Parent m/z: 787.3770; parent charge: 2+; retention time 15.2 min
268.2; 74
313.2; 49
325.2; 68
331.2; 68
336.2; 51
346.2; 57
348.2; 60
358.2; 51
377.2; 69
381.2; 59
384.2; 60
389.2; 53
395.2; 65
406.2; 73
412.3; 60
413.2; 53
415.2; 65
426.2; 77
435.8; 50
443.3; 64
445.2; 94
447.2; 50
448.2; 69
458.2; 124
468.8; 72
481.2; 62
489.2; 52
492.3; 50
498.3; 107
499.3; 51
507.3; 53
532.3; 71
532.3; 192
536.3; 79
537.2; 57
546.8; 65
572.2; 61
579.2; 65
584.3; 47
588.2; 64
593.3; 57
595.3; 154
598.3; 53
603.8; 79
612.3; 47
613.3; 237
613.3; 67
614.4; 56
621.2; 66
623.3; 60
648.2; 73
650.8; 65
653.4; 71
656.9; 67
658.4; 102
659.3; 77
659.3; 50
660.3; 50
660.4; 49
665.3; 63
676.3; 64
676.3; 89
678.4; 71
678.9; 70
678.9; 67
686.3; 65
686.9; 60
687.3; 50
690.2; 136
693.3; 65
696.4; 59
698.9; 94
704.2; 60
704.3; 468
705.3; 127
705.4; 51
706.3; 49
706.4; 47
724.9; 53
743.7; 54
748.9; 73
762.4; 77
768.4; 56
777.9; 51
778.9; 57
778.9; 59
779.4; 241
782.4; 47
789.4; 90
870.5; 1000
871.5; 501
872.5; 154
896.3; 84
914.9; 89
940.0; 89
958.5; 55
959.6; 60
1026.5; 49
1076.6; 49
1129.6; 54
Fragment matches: 346.2 (y3) | 532.3 (y4) | 660.4 (y5) | 870.5 (y7) | 1129.6 (y9) | 445.2 (b4) | 704.3 (b6) | 313.2 (b3-NH3) | 588.2 (b5-NH3) | 686.3 (b6-H2O) | 896.3 (b8-H2O) | 676.3 (a6) | 705.3 (b6 iso1) | 871.5 (y7 iso1)
Call: NSQDC[Carbamidomethyl]VPLQWQAK
Estimated confidence: almost certain
Calculated monoisotopic mass: 1572.7355 Da
Precursor mass error: +2.5 ppm
Matched intensity: 32%
Precursor neutral mass: 1572.739 Da
Stretches of unproven order: N1-D4, C5-V6, P7-L8, Q11-K13

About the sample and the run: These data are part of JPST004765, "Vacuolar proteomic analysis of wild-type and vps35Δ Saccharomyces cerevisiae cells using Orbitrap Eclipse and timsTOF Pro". Sample: Saccharomyces cerevisiae. The sample: strain: BY4741; material: isolated vacuoles; genotype: vps35 deletion; time: stationary phase. The protein sample was treated with trypsin for digestion. Low-resolution MS/MS; allow 0.5 m/z on fragment masses.